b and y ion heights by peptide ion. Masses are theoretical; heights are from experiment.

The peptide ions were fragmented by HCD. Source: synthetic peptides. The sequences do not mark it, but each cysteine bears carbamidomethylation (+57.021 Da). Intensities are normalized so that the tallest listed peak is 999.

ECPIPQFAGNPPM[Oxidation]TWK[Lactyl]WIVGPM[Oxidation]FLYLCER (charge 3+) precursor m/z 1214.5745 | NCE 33
175.12	367	y1
943.43	999	b8
971.94	901	b16++
1000.46	901	b9
1114.50	544	b10

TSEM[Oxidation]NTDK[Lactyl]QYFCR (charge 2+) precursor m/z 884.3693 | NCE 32
175.12	999	y1
189.09	298	b2
465.16	180	b4
579.21	107	b5
645.28	27	y4
680.26	98	b6
725.81	80	y10++
833.85	18	y12++
995.40	185	b8

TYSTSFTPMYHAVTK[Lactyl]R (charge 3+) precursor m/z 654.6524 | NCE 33
175.12	97	y1
265.12	287	b2
352.15	64	b3
375.24	27	y2
392.23	108	y6++
473.76	98	y7++
476.28	125	y3
539.28	63	y8++
575.35	154	y4
587.81	652	y9++
638.33	239	y10++
646.39	339	y5
711.86	64	y11++
755.38	100	y12++
783.45	361	y6
805.90	66	y13++
849.42	116	y14++
946.51	250	y7
1077.55	124	y8
1174.60	999	y9
1275.65	133	y10
1422.72	30	y11
1509.75	24	y12

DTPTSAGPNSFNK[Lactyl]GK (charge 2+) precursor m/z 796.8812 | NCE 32
147.11	999	y1
204.13	55	y2
217.08	15	b2
404.25	33	y3
415.18	50	b4
482.25	51	y8++
502.21	15	b5
510.76	6	y9++
518.29	80	y4
546.28	40	y10++
573.25	41	b6
589.79	8	y11++
630.27	16	b7
640.32	11	y12++
665.36	45	y5
688.84	280	y13++
695.32	40	b13++
727.33	3	b8
752.39	50	y6
866.44	14	y7
928.40	3	b10
963.49	123	y8
1020.51	157	y9
1091.55	80	y10
1178.58	76	y11
1279.63	40	y12
1376.68	24	y13

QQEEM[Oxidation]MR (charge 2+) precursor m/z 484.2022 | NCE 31
175.12	705	y1
257.12	108	b2
291.62	20	y4++
306.16	400	y2
356.14	16	y5++
386.17	25	b3
420.17	6	y6++
453.19	779	y3
582.24	624	y4
711.28	999	y5
793.29	1	b6
839.34	104	y6

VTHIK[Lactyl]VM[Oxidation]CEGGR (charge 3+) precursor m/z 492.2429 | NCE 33
175.12	317	y1
201.12	88	b2
232.14	55	y2
289.16	999	y3
326.19	287	b5++
338.18	440	b3
375.73	65	b6++
418.20	658	y4
449.25	30	b7++
451.27	397	b4
651.38	833	b5
750.45	522	b6
897.49	66	b7